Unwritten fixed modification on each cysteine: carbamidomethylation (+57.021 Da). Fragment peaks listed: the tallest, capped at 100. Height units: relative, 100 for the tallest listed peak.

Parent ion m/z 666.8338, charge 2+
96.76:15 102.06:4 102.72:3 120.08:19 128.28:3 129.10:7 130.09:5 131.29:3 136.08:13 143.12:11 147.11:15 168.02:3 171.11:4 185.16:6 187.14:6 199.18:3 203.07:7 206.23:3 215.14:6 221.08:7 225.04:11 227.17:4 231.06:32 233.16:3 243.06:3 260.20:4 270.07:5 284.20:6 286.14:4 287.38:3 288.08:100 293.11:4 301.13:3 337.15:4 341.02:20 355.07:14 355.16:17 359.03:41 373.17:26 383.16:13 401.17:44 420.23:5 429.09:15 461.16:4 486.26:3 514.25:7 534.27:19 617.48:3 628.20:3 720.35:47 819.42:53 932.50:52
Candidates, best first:
  DDGLLVWNCIK: near certain
Mods: only the fixed ones
Formula: C59H93N15O18S
Calculated monoisotopic mass: 1331.6544 Da
Error: -1.0 ppm
Bond coverage: 9 of 10
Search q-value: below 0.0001
Source protein: Lipoxygenase domain-containing protein (TRIADDRAFT_63720, B3RR87)
Location: 470-480
Precursor neutral mass: 1331.653 Da
Assignments: 129.10 -> y1-H2O | 130.09 -> y1-NH3 | 143.12 -> internal GL-CO | 147.11 -> y1 | 171.11 -> internal GL | 199.18 -> internal LL-CO | 203.07 -> a2 | 227.17 -> internal LL | 231.06 -> b2 | 260.20 -> y2 | 270.07 -> b3-H2O | 284.20 -> internal GLL | 286.14 -> internal DGL | 288.08 -> b3 | 301.13 -> internal WN | 373.17 -> a4 | 383.16 -> b4-H2O | 401.17 -> b4 | 420.23 -> y3 | 461.16 -> internal WNC | 486.26 -> a5 | 514.25 -> b5 | 534.27 -> y4 | 720.35 -> y5 | 819.42 -> y6 | 932.50 -> y7

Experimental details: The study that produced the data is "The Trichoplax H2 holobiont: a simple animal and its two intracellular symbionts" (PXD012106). The sample derives from Trichoplax sp. H2. Conditions of this sample: material: whole animals. The enzyme used for digestion was trypsin. Instrument and fragmentation method: Q Exactive, HCD.